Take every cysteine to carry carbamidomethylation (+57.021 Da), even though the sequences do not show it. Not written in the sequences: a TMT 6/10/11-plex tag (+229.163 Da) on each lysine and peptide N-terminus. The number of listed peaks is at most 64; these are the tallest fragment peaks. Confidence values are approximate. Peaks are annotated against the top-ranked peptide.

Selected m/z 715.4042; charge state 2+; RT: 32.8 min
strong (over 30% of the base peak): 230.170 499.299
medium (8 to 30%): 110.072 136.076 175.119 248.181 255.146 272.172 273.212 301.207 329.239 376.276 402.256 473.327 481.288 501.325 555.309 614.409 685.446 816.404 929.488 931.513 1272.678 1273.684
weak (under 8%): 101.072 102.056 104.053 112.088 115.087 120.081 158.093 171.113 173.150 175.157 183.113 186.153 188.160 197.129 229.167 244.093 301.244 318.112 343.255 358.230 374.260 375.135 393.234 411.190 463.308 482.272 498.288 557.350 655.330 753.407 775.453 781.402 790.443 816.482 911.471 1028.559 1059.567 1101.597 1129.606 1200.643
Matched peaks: y1 +R (175.12); y2 +P (272.17); y4 +QV (499.30); y7 +AMD (816.40); y8 +L (929.49); y9 +V (1028.56); y10 +T (1129.61); b1 +A (301.21); b2 +T (402.26); b3 +V (501.33); b4 +L (614.41); b5 +A (685.45); b6 +M (816.48); b7 +D (931.51); b8 +Q (1059.57); y1-NH3 (158.09); y2-NH3 (255.15); y4-H2O (481.29); y4-NH3 (482.27); y8-H2O (911.47); a1 (273.21); a2 (374.26); a3 (473.33); internal-VP (197.13); internal-DQ (244.09); internal-AMD (318.11); internal-MDQ (375.14); Imm-Q (101.07); Imm-M (104.05); Imm-R-NH3 (112.09); whole tag (230.17)
Sequence: ATVLAMDQVPR, 99%
Mods: only the fixed ones | Formula: C59[13C]4H109N16[15N]O18S | Monoisotopic mass: 1428.7962 Da | Precursor mass error: -1.6 ppm | Bond coverage: 10 of 10 | Precursor neutral mass: 1428.794 Da | Order taken from the database: none

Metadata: This sample is of Danio rerio origin. Digestion was done with trypsin. The mass spectrometer was Q Exactive.